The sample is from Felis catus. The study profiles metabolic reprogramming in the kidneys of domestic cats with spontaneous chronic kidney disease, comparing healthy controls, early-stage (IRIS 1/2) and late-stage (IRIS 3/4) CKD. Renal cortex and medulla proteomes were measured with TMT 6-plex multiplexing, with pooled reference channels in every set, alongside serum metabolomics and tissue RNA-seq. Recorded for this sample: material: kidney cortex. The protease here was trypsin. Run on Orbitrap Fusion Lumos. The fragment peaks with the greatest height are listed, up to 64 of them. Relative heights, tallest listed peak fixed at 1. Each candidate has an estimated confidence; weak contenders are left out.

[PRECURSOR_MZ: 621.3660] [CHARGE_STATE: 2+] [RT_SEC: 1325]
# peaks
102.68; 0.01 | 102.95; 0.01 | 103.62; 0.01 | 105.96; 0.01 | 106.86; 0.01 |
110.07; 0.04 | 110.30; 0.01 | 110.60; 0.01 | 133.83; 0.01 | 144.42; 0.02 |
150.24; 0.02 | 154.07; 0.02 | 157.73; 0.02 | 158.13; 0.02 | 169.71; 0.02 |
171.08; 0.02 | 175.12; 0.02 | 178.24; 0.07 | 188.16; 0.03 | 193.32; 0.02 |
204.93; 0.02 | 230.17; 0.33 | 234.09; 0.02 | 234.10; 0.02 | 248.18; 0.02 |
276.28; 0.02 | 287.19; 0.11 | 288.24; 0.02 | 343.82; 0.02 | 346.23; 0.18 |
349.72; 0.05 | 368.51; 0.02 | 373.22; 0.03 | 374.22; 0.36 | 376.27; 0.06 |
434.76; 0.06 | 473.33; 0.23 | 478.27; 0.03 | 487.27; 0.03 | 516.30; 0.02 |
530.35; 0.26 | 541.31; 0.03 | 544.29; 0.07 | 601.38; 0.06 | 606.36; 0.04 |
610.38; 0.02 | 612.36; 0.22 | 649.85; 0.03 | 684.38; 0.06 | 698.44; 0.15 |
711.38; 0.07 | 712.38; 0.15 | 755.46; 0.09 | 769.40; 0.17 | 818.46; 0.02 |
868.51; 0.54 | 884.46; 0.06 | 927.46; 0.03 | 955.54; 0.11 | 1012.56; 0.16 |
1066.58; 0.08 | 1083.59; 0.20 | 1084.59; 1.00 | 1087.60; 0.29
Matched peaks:
| m/z | ion |
|---|---|
| 376.27 | y1 +K(+229.16) |
| 473.33 | y2 +P |
| 601.38 | y4 +GA |
| 698.44 | y5 +P |
| 349.72 | y5²⁺ |
| 755.46 | y6 +G |
| 955.54 | y8 +AE |
| 478.27 | y8²⁺ |
| 287.19 | b1 +(+229.16)-G |
| 487.27 | b3 +AE |
| 544.29 | b4 +G |
| 769.40 | b7 +PGA |
| 516.30 | a4 |
| 612.36 | precursor-H2O²⁺ |
| 230.17 | cleaved tag |
Leading candidate: (+229.16)-GAEGPGAPK(+229.16) (fair, 65%); or (+229.16)-GAEPGGAPK(+229.16) (speculative, 10%)
The order of two neighbouring residues is in doubt.
Neutral mass: 1240.717 Da